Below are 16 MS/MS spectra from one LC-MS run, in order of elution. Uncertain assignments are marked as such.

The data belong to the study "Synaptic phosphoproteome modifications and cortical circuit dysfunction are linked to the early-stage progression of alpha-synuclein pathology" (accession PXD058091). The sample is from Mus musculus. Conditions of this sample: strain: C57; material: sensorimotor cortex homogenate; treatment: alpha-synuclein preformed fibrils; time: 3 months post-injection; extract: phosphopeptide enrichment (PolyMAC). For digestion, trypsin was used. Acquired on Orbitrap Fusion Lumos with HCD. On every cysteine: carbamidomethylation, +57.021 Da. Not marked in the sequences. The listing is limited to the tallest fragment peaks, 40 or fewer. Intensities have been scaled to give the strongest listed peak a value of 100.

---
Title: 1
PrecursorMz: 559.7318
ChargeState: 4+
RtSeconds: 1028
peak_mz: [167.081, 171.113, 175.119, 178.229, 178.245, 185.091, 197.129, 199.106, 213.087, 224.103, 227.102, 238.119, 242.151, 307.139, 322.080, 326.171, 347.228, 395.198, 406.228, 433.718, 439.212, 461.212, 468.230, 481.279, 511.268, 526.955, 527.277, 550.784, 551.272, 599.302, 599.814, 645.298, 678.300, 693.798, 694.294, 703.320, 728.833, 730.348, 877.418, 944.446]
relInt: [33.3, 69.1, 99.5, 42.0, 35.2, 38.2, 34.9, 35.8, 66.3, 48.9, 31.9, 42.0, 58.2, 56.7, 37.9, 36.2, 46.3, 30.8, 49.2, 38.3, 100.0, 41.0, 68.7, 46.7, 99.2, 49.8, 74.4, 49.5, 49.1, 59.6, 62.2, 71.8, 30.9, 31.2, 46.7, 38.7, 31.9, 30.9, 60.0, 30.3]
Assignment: VAAAAGSGPS(+79.97)PPCS(+79.97)PGHDRER [60%]; VAAAAGS(+79.97)GPSPPCS(+79.97)PGHDRER [30%]
Protein match: Phosphatidylinositol 4-kinase type 2-alpha (Pi4k2a, Q2TBE6)
Peak identities (best match): 175.119 (y1), 645.298 (y11-H3PO4++), 171.113 (b2), 468.230 (y8-H3PO4++), 242.151 (b3), 694.294 (y11++), 238.119 (y5+++), 433.718 (y7++), 322.080 (int(GPS(+79.97)))

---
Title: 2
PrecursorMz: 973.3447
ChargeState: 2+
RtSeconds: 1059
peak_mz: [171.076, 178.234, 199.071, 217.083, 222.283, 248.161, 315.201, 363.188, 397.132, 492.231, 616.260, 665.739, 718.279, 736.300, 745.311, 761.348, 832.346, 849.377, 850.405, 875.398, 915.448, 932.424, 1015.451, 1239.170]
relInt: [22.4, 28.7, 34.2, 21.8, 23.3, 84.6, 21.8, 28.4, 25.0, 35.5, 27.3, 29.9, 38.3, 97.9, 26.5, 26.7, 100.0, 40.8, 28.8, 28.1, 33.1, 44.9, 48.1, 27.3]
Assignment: ESSES(+79.97)TNTT(+79.97)IEDEDTK [15%]; ESSES(+79.97)T(+79.97)NTTIEDEDTK [10%]; ESS(+79.97)ESTNTT(+79.97)IEDEDTK [10%]; ESSES(+79.97)TNT(+79.97)TIEDEDTK [10%]; something unlisted [55%]
Peak identities (best match): 736.300 (y6), 248.161 (y2), 932.424 (y8-H3PO4), 849.377 (y7), 492.231 (y4), 199.071 (b2-H2O), 363.188 (y3), 217.083 (b2)

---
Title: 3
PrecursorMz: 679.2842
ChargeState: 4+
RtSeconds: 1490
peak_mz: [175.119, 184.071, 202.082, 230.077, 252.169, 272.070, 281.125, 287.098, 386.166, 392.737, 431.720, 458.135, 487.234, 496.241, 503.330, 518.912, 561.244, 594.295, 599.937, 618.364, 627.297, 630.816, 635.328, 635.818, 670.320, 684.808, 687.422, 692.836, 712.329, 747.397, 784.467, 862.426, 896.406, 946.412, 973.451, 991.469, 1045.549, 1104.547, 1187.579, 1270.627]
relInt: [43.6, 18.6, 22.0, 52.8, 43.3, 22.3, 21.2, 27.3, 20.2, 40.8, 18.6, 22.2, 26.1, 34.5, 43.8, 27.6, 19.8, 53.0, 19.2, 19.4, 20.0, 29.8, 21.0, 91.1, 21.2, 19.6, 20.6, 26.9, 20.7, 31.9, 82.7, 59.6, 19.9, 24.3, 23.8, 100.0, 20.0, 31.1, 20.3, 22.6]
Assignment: NDGVKESSES(+79.97)TNTT(+79.97)IEDEDTKVR [20%]; NDGVKESSESTNT(+79.97)T(+79.97)IEDEDTKVR [15%]; NDGVKESSEST(+79.97)NTT(+79.97)IEDEDTKVR [15%]; NDGVKESSES(+79.97)T(+79.97)NTTIEDEDTKVR [10%]; something unlisted [40%]
Peak identities (best match): 991.469 (y8), 862.426 (y7), 594.295 (y10-H3PO4++), 230.077 (b2), 503.330 (y4), 175.119 (y1), 252.169 (y4++), 496.241 (y8++), 747.397 (y6), 1104.547 (y9), 287.098 (b3), 487.234 (y8-H2O++), 946.412 (b9), 973.451 (y8-H2O), 202.082 (a2), 712.329 (b7-H2O), 1187.579 (y10-H3PO4), 386.166 (b4), 684.808 (y11-H2O++), 618.364 (y5), 431.720 (y7++)

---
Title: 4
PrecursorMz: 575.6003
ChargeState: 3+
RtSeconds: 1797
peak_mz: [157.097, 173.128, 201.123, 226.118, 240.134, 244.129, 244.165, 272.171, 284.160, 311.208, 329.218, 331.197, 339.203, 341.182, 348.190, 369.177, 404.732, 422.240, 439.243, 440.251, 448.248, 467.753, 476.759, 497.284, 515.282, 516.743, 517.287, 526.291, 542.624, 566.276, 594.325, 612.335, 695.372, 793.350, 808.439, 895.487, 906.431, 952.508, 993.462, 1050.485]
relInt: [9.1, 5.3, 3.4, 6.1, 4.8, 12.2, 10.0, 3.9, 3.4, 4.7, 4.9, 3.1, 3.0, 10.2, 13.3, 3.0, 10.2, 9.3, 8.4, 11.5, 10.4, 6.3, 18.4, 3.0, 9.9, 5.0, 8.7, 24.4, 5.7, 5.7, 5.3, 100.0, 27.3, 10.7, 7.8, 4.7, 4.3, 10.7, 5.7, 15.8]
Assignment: APGNGDGGSTSETPQPPR [90%]
Modifications: none
Error: +1.7 ppm
Protein match: Mortality factor 4-like protein 1 (Morf4l1, Q3UBK1)
Peak identities: 695.372 (y6), 348.190 (y6++), 226.118 (b3), 594.325 (y5), 272.171 (y2), 497.284 (y4)

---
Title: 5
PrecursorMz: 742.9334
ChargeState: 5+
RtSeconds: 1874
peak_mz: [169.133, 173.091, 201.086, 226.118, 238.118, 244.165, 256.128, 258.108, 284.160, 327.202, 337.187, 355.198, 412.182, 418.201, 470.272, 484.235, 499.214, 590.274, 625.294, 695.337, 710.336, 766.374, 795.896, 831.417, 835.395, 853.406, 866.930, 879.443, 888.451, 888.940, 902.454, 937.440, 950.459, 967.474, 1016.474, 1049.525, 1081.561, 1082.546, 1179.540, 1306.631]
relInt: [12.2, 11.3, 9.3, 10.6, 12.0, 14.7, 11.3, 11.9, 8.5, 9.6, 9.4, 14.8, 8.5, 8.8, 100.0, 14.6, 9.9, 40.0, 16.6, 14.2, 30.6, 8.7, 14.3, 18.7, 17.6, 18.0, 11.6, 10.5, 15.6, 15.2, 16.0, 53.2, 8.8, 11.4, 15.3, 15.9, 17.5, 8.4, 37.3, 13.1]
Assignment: AEGAGTEEEGT(+79.97)PKESEPQAAADATEVKESTEEKPK [30%]; AEGAGTEEEGTPKES(+79.97)EPQAAADATEVKESTEEKPK [20%]; AEGAGT(+79.97)EEEGTPKESEPQAAADATEVKESTEEKPK [10%]; something unlisted [40%]
Peak identities (best match): 831.417 (y15++), 902.454 (y17++), 244.165 (y2), 795.896 (y14++), 258.108 (b3), 866.930 (y16++), 173.091 (a2), 201.086 (b2)

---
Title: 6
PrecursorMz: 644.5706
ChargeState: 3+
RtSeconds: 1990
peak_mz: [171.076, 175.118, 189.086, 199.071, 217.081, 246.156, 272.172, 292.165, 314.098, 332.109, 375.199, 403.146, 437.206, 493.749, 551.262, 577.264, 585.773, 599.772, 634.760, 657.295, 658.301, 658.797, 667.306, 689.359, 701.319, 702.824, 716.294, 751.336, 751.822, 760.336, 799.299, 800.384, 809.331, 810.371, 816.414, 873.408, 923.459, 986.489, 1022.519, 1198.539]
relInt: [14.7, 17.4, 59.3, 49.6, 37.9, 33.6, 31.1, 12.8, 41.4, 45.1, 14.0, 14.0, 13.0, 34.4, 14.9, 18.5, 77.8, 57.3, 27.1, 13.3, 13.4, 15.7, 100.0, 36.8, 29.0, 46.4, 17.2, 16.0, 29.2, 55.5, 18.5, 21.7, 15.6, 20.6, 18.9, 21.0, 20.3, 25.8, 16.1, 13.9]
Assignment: DTDAYS(+79.97)DLS(+79.97)DGEKEAR [95%]
Modifications: phosphorylation on S6 and phosphorylation on S9
Error: +1.5 ppm
Protein match: Protein FAM131B (Fam131b, Q3TY60)
Peak identities: 189.086 (a2), 199.071 (b2-H2O), 332.109 (b3), 314.098 (b3-H2O), 217.081 (b2), 689.359 (y6), 493.749 (y9-H3PO4++), 246.156 (y2), 634.760 (y11-H3PO4++), 986.489 (y9-H3PO4), 873.408 (y8-H3PO4), 175.118 (y1), 716.294 (y12-H3PO4++), 809.331 (y14-H3PO4++), 551.262 (y10-H3PO4++), 403.146 (b4), 375.199 (y3), 437.206 (y8-H3PO4++)

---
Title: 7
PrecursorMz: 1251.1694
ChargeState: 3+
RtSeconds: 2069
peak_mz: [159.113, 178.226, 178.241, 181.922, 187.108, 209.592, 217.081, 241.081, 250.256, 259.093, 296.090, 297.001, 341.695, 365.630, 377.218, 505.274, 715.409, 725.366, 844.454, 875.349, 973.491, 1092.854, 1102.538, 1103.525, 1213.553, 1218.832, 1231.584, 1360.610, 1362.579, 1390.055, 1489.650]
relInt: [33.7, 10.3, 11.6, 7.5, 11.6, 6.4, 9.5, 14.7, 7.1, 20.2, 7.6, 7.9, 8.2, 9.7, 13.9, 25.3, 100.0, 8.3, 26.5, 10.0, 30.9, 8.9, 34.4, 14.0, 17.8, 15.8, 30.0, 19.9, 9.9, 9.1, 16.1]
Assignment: SVS(+79.97)ETSEDKKDEESDEEEEEEEEEEPLGATTR [25%]; SVSETS(+79.97)EDKKDEESDEEEEEEEEEEPLGATTR [25%]; SVSETSEDKKDEES(+79.97)DEEEEEEEEEEPLGATTR [25%]; SVSET(+79.97)SEDKKDEESDEEEEEEEEEEPLGATTR [15%]; something unlisted [10%]
Protein match: Biorientation of chromosomes in cell division protein 1-like 1 (Bod1l, E9Q6J5)
Peak identities (best match): 715.409 (y7), 1102.538 (y10), 159.113 (a2), 973.491 (y9), 1231.584 (y11), 844.454 (y8), 505.274 (y5), 259.093 (int(EE)), 1360.610 (y12), 1213.553 (y11-H2O), 1489.650 (y13), 241.081 (int(EE-H2O)), 377.218 (y3), 187.108 (b2), 217.081 (int(SE))

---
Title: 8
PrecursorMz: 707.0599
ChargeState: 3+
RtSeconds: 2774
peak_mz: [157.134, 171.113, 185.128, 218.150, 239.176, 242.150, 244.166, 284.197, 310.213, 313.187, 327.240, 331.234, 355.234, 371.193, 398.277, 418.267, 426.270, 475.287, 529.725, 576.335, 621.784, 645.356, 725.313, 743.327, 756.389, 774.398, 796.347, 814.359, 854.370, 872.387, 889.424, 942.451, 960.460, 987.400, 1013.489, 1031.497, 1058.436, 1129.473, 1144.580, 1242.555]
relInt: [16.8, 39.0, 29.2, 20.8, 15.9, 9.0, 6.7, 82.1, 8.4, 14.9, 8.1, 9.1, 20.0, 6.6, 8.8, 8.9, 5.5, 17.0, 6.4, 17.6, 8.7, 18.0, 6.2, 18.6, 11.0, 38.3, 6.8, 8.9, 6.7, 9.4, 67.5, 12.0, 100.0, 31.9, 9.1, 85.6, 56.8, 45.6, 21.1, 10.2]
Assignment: IKELTSICSPIIS(+79.97)KPKPK [35%]; IKELTSICS(+79.97)PIISKPKPK [20%]; something unlisted [45%]
Peak identities (best match): 355.234 (y3-NH3), 244.166 (y2)

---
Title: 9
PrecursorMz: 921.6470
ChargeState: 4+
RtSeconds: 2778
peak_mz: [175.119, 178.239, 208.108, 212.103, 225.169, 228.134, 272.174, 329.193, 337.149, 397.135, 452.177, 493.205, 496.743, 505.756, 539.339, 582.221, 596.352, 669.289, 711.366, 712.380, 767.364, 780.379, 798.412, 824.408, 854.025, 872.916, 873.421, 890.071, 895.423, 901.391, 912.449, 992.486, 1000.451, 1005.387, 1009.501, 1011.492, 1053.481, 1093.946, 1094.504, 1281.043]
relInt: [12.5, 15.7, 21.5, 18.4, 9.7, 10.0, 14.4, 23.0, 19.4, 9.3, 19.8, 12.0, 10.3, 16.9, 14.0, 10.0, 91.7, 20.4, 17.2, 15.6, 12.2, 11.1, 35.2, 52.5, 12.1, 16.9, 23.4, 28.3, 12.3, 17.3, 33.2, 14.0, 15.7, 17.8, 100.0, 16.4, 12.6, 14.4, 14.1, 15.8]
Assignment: QPQDEFYDQAS(+79.97)PDKRTEADGNSDPNSDGPLGPR [70%]; QPQDEFYDQASPDKRTEADGNS(+79.97)DPNSDGPLGPR [10%]; QPQDEFYDQASPDKRT(+79.97)EADGNSDPNSDGPLGPR [5%]
Protein match: Protocadherin 9 (Pcdh9, F8VPK8)
Peak identities (best match): 1009.501 (y10), 596.352 (y6), 798.412 (y8), 912.449 (y9), 329.193 (y3), 208.108 (b2-H2O), 452.177 (b4-NH3), 337.149 (b3-NH3), 212.103 (int(PN)), 1005.387 (b8-H2O), 711.366 (y7), 1093.946 (b18++), 272.174 (y2), 992.486 (y10-NH3), 539.339 (y5), 175.119 (y1), 895.423 (y9-NH3), 854.025 (b22+++), 496.743 (y10-NH3++)

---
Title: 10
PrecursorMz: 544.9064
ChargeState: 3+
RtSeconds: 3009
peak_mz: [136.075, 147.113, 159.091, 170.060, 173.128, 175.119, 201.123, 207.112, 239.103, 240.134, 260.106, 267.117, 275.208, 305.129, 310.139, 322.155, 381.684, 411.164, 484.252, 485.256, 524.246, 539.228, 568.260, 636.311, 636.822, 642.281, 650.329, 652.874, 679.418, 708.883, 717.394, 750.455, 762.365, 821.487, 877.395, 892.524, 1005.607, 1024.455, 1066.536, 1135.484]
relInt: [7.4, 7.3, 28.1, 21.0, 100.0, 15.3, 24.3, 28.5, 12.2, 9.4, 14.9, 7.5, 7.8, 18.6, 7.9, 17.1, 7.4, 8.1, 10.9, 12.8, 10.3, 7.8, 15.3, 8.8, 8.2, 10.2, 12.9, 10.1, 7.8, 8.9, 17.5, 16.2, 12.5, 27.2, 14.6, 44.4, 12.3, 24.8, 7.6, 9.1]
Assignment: WYMQFDDDEKQK [90%]
Modifications: none
Error: +2.9 ppm
Protein match: AP-2 complex subunit sigma (Ap2s1, P62743)
Peak identities: 159.091 (immonium W), 1024.455 (y8), 322.155 (a2), 877.395 (y7), 762.365 (y6), 642.281 (y10++), 1135.484 (y9-NH3), 539.228 (p-NH3+++), 136.075 (immonium Y), 381.684 (y6++), 147.113 (y1)

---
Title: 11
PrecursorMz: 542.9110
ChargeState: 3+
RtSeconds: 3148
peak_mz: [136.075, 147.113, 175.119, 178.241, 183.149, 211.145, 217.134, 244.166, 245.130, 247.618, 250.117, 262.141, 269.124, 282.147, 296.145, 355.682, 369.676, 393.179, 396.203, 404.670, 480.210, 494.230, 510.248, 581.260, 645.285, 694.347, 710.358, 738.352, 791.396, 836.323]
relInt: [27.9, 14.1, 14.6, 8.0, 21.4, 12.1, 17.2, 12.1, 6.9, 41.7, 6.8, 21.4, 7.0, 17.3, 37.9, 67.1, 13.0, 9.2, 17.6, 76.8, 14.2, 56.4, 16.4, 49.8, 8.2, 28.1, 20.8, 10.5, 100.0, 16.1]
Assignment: HRMS(+79.97)PFPLTSMDK [99%]
Modifications: phosphorylation on S4
Error: +1.0 ppm
Protein match: Gephyrin (Gphn, Q8BUV3)
Peak identities: 791.396 (y7), 494.230 (b4-H3PO4), 581.260 (y5), 247.618 (b4-H3PO4++), 296.145 (b5-H3PO4++), 694.347 (y6), 183.149 (int(PL-CO)), 262.141 (y2), 396.203 (y7++), 217.134 (int(PF-CO)), 510.248 (p-H3PO4+++), 836.323 (b6), 480.210 (y4), 147.113 (y1), 369.676 (b6-H3PO4++), 211.145 (int(PL)), 738.352 (b6-H3PO4), 393.179 (y3), 245.130 (int(PF))

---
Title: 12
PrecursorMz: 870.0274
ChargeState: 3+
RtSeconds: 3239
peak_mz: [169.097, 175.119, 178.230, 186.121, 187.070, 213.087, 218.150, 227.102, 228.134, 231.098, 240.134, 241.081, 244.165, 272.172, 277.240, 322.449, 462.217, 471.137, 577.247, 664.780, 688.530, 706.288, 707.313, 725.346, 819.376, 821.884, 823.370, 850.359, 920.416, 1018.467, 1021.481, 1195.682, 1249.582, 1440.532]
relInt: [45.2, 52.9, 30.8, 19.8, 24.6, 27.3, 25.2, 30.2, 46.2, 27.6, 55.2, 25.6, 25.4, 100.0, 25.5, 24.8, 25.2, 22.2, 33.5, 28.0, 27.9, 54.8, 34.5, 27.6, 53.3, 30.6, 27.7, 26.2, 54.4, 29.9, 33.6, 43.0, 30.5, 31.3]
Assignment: GS(+79.97)LPPAALESSDS(+79.97)TNTTIEDEDAK [15%]; GS(+79.97)LPPAALES(+79.97)SDSTNTTIEDEDAK [10%]; GSLPPAALES(+79.97)SDS(+79.97)TNTTIEDEDAK [10%]; GSLPPAALESS(+79.97)DS(+79.97)TNTTIEDEDAK [10%]; something unlisted [55%]
Peak identities (best match): 240.134 (b3-H3PO4), 706.288 (y6), 920.416 (y8), 819.376 (y7), 1021.481 (y9), 577.247 (y5), 218.150 (y2), 462.217 (y4)

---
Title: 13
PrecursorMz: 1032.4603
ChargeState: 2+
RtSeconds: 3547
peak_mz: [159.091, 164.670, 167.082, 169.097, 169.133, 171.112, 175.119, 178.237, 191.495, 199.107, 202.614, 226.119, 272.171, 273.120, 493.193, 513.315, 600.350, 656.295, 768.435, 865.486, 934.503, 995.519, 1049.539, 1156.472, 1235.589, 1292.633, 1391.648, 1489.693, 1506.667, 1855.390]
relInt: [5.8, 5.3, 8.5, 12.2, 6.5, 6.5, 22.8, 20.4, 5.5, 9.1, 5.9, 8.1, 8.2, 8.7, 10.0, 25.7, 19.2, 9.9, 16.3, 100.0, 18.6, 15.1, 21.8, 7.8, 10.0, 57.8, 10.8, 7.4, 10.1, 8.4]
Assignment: NSAGGTSVGWDS(+79.97)PPASPLQR [99%]
Modifications: phosphorylation on S12
Error: -2.4 ppm
Protein match: Alpha-1-syntrophin (Snta1, Q61234)
Peak identities: 865.486 (y8), 1292.633 (y12-H3PO4), 513.315 (y4), 175.119 (y1), 1049.539 (y10-H3PO4), 600.350 (y5), 934.503 (y9-H3PO4), 768.435 (y7), 169.097 (int(PA)), 656.295 (b8-H2O), 273.120 (b3), 1489.693 (y13), 159.091 (immonium W)

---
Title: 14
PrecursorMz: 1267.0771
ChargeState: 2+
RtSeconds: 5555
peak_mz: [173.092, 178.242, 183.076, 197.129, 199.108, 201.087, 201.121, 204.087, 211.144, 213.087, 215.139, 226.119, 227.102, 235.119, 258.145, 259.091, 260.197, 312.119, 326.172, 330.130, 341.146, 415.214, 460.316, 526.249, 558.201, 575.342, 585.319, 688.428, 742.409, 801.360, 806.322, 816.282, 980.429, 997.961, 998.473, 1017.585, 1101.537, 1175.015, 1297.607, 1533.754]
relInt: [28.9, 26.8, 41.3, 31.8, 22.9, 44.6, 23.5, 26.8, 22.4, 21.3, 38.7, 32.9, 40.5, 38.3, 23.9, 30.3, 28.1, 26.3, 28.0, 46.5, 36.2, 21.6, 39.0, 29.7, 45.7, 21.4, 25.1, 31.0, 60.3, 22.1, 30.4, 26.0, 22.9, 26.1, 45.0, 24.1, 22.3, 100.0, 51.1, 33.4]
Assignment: AIPAGCGDEEEEEEESILDTVLK [90%]
Modifications: only the fixed ones
Error: -1.1 ppm
Protein match: Complexin-2 (Cplx2, P84086)
Peak identities: 1175.015 (y21++), 558.201 (int(PAGCGD)), 460.316 (y4), 1533.754 (y13), 226.119 (int(PAG)), 688.428 (y6), 260.197 (y2), 1017.585 (y9), 575.342 (y5)

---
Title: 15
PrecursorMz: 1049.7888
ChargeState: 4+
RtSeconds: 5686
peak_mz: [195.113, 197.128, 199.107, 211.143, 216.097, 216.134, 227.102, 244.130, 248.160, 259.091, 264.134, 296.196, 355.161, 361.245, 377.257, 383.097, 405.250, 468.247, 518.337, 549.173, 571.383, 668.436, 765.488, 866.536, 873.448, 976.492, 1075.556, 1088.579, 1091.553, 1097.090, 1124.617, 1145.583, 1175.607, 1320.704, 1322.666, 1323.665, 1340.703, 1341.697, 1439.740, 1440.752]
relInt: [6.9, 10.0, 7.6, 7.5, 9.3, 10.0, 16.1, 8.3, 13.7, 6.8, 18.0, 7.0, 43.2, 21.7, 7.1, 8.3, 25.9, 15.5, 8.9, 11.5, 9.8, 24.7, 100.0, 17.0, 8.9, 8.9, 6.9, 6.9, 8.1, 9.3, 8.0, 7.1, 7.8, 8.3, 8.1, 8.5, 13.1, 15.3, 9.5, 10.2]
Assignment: SQS(+79.97)PSPPPLPEDLEKAPVVLQPEQIVSEEETPPPLLTK [80%]; SQSPS(+79.97)PPPLPEDLEKAPVVLQPEQIVSEEETPPPLLTK [5%]; something unlisted [15%]
Protein match: Apoptotic chromatin condensation inducer in the nucleus (Acin1, Q9JIX8)
Peak identities (best match): 765.488 (y7), 355.161 (int(QPE)), 405.250 (int(PPPL)), 668.436 (y6), 361.245 (y3), 866.536 (y8), 227.102 (int(PE)), 468.247 (int(LQPE)), 1341.697 (y12 iso1), 248.160 (y2), 1340.703 (y12), 549.173 (b5-H2O), 197.128 (int(PV)), 571.383 (y5), 216.097 (b2), 518.337 (int(PPPLL)), 873.448 (b9-H3PO4), 1323.665 (y12-NH3), 383.097 (b3), 1322.666 (b24++), 1124.617 (y10), 199.107 (int(TP)), 211.143 (int(PL)), 1145.583 (b21++), 296.196 (int(PVV)), 195.113 (int(PP)), 259.091 (int(EE))

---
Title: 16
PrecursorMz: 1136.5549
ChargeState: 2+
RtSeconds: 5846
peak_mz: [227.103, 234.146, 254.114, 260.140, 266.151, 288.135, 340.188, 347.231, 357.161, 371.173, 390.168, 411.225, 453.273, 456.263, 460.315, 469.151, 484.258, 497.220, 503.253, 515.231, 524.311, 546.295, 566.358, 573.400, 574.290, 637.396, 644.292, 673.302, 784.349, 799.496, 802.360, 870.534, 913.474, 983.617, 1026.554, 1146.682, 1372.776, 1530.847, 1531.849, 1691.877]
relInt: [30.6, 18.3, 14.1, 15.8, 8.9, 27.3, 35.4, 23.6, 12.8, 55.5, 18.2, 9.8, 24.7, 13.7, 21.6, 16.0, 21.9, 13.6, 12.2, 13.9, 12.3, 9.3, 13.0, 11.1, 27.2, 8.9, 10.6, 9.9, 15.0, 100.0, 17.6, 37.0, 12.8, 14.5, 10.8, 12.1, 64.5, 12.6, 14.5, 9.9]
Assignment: TWT(+79.97)LCGTPEYLAPEIILSK [95%]
Modifications: phosphorylation on T3
Error: +2.4 ppm
Peak identities: 799.496 (y7), 1372.776 (y12), 371.173 (b3-H3PO4), 870.534 (y8), 340.188 (int(PEI)), 227.103 (int(PE)), 288.135 (b2), 574.290 (int(PEYLA)), 453.273 (int(PEII)), 347.231 (y3), 484.258 (b4-H3PO4), 460.315 (y4), 234.146 (y2), 390.168 (int(PEY)), 802.360 (b7-H3PO4), 469.151 (b3), 260.140 (a2), 1531.849 (y14 iso1), 983.617 (y9), 566.358 (int(PEIIL)), 1530.847 (y14), 503.253 (int(PEYL)), 1146.682 (y10), 573.400 (y5), 644.292 (b5-H3PO4), 411.225 (int(LAPE))